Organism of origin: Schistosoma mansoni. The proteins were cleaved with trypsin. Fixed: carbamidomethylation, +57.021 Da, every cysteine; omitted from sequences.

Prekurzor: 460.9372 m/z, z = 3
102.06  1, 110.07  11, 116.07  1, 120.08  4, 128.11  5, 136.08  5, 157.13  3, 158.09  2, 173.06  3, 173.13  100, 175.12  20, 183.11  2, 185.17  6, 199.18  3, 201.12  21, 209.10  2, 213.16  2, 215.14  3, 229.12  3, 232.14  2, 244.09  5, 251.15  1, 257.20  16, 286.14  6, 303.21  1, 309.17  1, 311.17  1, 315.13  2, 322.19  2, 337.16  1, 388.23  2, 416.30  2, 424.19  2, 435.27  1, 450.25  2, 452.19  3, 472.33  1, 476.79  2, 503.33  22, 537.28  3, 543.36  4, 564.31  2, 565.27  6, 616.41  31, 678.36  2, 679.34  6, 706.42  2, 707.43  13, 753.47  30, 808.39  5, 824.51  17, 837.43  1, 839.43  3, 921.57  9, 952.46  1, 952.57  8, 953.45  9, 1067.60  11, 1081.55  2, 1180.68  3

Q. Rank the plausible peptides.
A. SLLDGAAHLSLKR - 99%

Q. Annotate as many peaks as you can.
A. 175.12: y1, 303.21: y2, 416.30: y3, 503.33: y4, 616.41: y5, 753.47: y6, 824.51: y7, 952.57: y9, 476.79: y9^2+, 1067.60: y10, 1180.68: y11, 201.12: b2, 158.09: y1-NH3, 183.11: b2-H2O, 173.13: a2, 173.06: int. DG, 209.10: int. AH, 229.12: int. LD, 244.09: int. DGA, 251.15: int. HL, 286.14: int. LDG, 315.13: int. DGAA, 322.19: int. AHL, 337.16: int. GAAH, 110.07: imm(H)